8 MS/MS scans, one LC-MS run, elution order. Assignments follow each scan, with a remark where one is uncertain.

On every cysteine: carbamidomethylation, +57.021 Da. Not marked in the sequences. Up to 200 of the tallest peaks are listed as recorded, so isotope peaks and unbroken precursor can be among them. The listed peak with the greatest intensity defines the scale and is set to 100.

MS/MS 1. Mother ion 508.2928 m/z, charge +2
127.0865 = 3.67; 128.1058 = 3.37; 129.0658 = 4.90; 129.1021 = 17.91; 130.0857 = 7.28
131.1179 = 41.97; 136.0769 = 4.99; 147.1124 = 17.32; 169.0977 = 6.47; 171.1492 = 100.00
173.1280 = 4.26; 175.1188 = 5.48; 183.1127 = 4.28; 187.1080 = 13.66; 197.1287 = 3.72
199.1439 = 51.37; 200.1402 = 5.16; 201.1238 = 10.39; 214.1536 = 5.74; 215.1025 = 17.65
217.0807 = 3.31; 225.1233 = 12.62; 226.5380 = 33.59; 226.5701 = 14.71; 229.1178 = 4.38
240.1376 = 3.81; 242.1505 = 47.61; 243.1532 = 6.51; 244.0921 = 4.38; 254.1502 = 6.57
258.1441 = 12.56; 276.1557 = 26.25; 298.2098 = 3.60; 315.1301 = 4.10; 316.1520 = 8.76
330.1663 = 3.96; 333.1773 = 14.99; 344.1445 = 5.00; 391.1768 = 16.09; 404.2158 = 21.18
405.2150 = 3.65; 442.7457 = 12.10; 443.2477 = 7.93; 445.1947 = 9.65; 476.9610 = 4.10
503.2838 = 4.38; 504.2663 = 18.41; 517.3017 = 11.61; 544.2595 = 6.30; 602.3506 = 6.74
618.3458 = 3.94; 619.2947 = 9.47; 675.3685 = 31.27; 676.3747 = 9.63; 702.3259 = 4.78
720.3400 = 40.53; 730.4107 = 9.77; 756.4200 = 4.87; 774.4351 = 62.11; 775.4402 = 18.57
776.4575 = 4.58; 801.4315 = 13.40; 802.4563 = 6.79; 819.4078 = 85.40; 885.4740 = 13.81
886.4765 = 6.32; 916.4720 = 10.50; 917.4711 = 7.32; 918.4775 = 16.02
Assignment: LQVGTIAGEK 99%
Formula: C44H78N12O15; Share of listed intensity explained: 37%; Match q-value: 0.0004
Annotated peaks: 147.11 is y1, 276.16 is y2, 333.18 is y3, 404.22 is y4, 517.30 is y5, 618.35 is y6, 675.37 is y7, 774.44 is y8, 242.15 is b2, 129.10 is y1-H2O, 130.09 is y1-NH3, 258.14 is y2-H2O, 316.15 is y3-NH3, 756.42 is y8-H2O, 885.47 is y9-NH3, 442.75 is y9-H2O^2, 225.12 is b2-NH3, 214.15 is a2, 243.15 is b2 iso1, 405.22 is y4 iso1, 443.25 is y9-H2O^2 iso1, 676.37 is y7 iso1, 775.44 is y8 iso1, 886.48 is y9-NH3 iso1
Likely also present: VVVTDLDEK (2+, m/z 509.28): 199.14 is b2, 504.27 is y4, 619.29 is y5, 720.34 is y6, 819.41 is y7, 918.48 is y8

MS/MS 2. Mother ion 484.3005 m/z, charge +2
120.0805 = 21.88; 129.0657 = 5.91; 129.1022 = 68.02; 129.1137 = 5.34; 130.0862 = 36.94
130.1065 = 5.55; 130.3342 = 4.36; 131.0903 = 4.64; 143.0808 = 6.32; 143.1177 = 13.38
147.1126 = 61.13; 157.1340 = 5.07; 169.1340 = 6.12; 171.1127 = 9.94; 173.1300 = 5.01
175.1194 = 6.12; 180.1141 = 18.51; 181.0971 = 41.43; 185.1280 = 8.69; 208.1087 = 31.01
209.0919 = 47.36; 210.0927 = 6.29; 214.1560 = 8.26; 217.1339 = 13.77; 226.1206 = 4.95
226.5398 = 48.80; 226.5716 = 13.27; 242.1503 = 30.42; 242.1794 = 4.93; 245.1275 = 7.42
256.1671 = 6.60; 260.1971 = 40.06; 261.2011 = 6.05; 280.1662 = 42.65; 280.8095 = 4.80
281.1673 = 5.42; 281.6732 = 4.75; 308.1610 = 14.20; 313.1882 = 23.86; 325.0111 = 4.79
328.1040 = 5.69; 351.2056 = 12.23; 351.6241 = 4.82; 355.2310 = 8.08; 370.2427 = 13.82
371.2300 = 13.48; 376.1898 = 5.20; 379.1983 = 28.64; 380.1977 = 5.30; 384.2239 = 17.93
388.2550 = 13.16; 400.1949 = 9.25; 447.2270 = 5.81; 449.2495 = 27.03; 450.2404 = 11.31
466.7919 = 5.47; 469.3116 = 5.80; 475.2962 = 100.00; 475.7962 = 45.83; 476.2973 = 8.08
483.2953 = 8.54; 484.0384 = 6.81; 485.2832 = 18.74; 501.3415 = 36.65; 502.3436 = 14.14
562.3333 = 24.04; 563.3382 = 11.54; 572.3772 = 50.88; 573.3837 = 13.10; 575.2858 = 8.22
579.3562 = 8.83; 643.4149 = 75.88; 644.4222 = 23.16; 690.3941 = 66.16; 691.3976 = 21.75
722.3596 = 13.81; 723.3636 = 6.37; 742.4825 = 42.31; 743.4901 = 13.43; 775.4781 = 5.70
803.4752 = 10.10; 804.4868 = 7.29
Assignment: QPVAALQIK 99%
Formula: C44H78N12O12; Share of listed intensity explained: 73%; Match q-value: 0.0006
Annotated peaks: 147.11 is y1, 260.20 is y2, 388.26 is y3, 501.34 is y4, 572.38 is y5, 643.41 is y6, 742.48 is y7, 226.12 is b2, 129.10 is y1-H2O, 130.09 is y1-NH3, 370.24 is y3-H2O, 371.23 is y3-NH3, 208.11 is b2-H2O, 209.09 is b2-NH3, 308.16 is b3-NH3, 379.20 is b4-NH3, 449.25 is b5-H2O, 450.24 is b5-NH3, 562.33 is b6-H2O, 690.39 is b7-H2O, 803.48 is b8-H2O, 475.30 is prec-H2O^2, 143.08 is int(AA), 143.12 is int(VA-CO), 157.13 is int(AL-CO), 171.11 is int(VA), 185.13 is int(AL), 214.16 is int(LQ-CO), 242.15 is int(LQ), 256.17 is int(AAL), 313.19 is int(ALQ), 384.22 is int(AALQ), 130.11 is y1-H2O iso1, 131.09 is y1-NH3 iso1, 210.09 is b2-NH3 iso1, 261.20 is y2 iso1, 380.20 is b4-NH3 iso1, 475.80 is prec-H2O^2 iso1, 476.30 is prec-H2O^2 iso2, 502.34 is y4 iso1, 563.34 is b6-H2O iso1, 573.38 is y5 iso1, 644.42 is y6 iso1, 691.40 is b7-H2O iso1, 743.49 is y7 iso1

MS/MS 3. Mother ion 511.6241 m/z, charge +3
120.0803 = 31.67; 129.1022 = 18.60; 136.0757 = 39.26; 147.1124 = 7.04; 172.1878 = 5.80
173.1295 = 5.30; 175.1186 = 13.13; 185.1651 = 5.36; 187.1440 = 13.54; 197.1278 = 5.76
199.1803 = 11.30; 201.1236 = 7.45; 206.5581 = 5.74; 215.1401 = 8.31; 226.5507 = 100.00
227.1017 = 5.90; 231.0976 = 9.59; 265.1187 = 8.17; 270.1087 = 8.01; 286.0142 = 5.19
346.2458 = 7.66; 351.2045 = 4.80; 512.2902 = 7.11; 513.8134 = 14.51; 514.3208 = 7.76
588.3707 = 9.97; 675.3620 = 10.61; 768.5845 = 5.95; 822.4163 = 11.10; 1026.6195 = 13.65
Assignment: LTEYPEVLEIAKK 90%
Formula: C71H117N15O22; Share of listed intensity explained: 34%; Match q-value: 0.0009
Annotated peaks: 147.11 is y1, 346.25 is y3, 588.37 is y5, 1026.62 is y9, 513.81 is y9^2, 215.14 is b2, 129.10 is y1-H2O, 197.13 is b2-H2O, 187.14 is a2, 136.08 is imm. Y

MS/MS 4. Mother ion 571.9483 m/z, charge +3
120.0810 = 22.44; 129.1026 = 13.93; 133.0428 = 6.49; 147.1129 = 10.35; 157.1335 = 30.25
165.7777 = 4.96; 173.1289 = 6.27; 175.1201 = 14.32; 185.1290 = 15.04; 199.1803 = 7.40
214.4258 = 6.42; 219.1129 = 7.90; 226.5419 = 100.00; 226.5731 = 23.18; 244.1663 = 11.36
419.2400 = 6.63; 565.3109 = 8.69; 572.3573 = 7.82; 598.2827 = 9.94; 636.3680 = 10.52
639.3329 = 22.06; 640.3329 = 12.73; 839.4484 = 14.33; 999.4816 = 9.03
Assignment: AIADSGTVCSIGYMLR 90%
Formula: C72H120N20O24S2; Share of listed intensity explained: 35%; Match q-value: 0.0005
Annotated peaks: 175.12 is y1, 639.33 is y5, 839.45 is y7, 999.48 is y8, 185.13 is b2, 598.28 is b7-H2O, 157.13 is a2, 133.04 is imm. C(cam), 640.33 is y5 iso1

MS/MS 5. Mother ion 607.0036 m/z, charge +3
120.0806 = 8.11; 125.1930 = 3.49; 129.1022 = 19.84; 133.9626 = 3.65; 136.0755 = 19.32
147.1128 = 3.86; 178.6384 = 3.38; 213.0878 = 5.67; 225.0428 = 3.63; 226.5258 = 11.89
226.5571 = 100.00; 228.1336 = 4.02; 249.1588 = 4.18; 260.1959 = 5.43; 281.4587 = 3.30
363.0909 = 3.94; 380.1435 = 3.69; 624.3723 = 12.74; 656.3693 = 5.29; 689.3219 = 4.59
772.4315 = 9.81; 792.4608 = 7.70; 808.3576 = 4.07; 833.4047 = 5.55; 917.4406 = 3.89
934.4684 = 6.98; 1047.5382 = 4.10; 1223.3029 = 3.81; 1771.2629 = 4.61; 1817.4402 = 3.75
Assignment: YIGRLDDTLVQVLGEK 90%
Formula: C81H135N21O26; Share of listed intensity explained: 29%; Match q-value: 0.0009
Annotated peaks: 147.11 is y1, 833.40 is b7, 934.47 is b8, 1047.54 is b9, 772.43 is b14^2, 129.10 is y1-H2O, 656.37 is y6-NH3, 917.44 is b8-NH3, 249.16 is a2, 136.08 is imm. Y

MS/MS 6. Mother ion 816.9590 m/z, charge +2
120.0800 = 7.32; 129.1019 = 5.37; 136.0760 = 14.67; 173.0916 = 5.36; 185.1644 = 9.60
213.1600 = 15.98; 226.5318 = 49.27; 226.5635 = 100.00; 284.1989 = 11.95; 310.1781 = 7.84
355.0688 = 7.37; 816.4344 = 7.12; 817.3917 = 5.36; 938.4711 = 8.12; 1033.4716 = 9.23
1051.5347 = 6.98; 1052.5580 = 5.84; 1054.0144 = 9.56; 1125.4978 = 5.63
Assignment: VLALNALNWTVQYK 90%
Formula: C77H121N19O20; Share of listed intensity explained: 25%; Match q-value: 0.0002
Annotated peaks: 310.18 is y2, 938.47 is y7, 213.16 is b2, 284.20 is b3, 129.10 is y1-H2O, 185.16 is a2, 136.08 is imm. Y

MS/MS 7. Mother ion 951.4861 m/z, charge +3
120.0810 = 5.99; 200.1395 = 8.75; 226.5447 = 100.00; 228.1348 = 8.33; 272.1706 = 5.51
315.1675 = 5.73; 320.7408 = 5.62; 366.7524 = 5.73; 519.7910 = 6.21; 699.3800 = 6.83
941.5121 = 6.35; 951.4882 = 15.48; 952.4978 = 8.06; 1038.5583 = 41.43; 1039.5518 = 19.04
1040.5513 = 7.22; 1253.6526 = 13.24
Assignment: NISPSSQPQSIVFDVSQPLEEVQAPR 90%
Formula: C124H198N34O43; Share of listed intensity explained: 44%; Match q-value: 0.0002
Annotated peaks: 272.17 is y2, 699.38 is y6, 941.51 is y8, 1038.56 is y9, 1253.65 is y11, 228.13 is b2, 315.17 is b3, 200.14 is a2, 951.49 is prec^3, 120.08 is imm. F

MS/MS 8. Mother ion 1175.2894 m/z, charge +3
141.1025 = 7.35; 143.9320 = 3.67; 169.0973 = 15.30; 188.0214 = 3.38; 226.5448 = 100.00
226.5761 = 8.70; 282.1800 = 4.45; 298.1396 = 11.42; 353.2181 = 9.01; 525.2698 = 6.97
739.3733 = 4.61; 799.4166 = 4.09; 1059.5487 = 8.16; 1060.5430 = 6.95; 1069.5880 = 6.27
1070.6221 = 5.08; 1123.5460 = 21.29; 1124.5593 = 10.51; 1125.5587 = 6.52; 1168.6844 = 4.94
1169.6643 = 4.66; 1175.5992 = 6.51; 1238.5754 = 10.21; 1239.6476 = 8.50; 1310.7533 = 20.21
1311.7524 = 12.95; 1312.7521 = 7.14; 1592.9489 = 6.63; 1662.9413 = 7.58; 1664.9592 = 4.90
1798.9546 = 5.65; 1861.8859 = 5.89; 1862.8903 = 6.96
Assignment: KLVGNPALEFVAAPALAPAEVQVDPALM[Oxidation]EQYQK 60%
Annotated peaks: 1123.55 is y9, 1238.58 is y10, 1861.89 is y16, 1069.59 is b10, 1168.68 is b11, 1310.75 is b13, 1662.94 is b17, 1059.55 is y9-CH4SO, 282.18 is int(PAL), 298.14 is int(PAE), 353.22 is int(APAL), 525.27 is int(PAEVQ), 1060.54 is y9-CH4SO iso1, 1124.56 is y9 iso1, 1125.56 is y9 iso2, 1311.75 is b13 iso1, 1312.75 is b13 iso2, 1862.89 is y16 iso1

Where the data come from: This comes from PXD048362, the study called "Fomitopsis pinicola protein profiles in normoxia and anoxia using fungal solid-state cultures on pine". Species: Fomitopsis pinicola. The digesting enzyme was trypsin. The experiment used Orbitrap Exploris 480 as its mass spectrometer.